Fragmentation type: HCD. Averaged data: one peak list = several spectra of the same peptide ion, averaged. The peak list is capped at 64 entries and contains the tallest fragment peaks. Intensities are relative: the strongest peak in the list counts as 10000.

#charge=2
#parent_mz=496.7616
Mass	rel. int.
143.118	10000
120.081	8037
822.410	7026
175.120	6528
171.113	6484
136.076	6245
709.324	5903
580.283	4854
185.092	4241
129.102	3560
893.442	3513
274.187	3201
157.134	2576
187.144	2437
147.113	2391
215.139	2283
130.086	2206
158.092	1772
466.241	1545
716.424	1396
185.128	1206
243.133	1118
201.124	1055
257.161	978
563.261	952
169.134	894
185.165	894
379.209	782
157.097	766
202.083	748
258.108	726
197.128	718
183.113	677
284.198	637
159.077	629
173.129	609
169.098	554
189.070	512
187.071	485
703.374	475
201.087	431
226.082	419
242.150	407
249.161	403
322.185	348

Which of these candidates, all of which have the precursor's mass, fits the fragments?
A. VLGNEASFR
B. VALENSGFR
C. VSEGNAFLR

Answer: B (VALENSGFR). Tally of matched b and y ions: 3 for A, 10 for B and 2 for C.

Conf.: 99%
Fragment ions:
175.120 → y1
322.185 → y2
379.209 → y3
466.241 → y4
580.283 → y5
709.324 → y6
822.410 → y7
893.442 → y8
171.113 → b2
284.198 → b3
158.092 → y1-NH3
563.261 → y5-NH3
143.118 → a2
157.134 → AL-CO internal
185.128 → AL internal
202.083 → NS internal
215.139 → LE-CO internal
243.133 → LE internal
120.081 → imm. F